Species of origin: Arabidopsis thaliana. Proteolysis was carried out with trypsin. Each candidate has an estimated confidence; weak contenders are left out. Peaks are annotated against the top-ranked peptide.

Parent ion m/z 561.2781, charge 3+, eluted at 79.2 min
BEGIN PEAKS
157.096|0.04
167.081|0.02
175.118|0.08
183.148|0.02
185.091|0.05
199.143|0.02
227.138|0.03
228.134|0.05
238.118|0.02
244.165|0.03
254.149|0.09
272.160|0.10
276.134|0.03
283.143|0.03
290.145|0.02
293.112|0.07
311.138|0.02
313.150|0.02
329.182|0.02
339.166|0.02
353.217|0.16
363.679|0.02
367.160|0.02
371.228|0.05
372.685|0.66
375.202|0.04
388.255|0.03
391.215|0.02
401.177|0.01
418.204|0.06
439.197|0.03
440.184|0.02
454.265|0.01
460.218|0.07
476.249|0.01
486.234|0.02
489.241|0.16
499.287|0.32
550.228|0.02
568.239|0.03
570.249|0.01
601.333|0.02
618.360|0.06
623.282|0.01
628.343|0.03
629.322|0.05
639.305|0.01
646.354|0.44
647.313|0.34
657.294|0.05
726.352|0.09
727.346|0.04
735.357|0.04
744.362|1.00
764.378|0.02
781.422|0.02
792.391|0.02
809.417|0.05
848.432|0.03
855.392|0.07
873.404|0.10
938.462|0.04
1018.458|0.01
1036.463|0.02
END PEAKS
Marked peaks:
* 175.118 = y1
* 290.145 = y2
* 418.204 = y3
* 489.241 = y4
* 647.313 = y6
* 744.362 = y7
* 372.685 = y7 2+
* 873.404 = y8
* 1036.463 = y9
* 272.160 = b2
* 371.228 = b3
* 499.287 = b4
* 646.354 = b5
* 809.417 = b6
* 938.462 = b7
* 401.177 = y3-NH3
* 726.352 = y7-H2O
* 363.679 = y7-H2O 2+
* 855.392 = y8-H2O
* 1018.458 = y9-H2O
* 254.149 = b2-H2O
* 353.217 = b3-H2O
* 628.343 = b5-H2O
* 629.322 = b5-NH3
* 792.391 = b6-NH3
* 244.165 = a2
* 618.360 = a5
* 781.422 = a6
* 157.096 = PS-CO internal
* 167.081 = PS-H2O internal
* 185.091 = PS internal
* 228.134 = VQ internal
* 276.134 = QF internal
* 283.143 = FY-CO internal
* 293.112 = YE internal
* 311.138 = FY internal
* 329.182 = TVQ internal
* 375.202 = VQF internal
* 439.197 = QFY internal
* 440.184 = FYE internal
* 476.249 = TVQF internal
* 568.239 = QFYE internal
* 570.249 = PSAAQD internal
Best match: (+57.02)-LTVQFYEPSAAQDR (75%)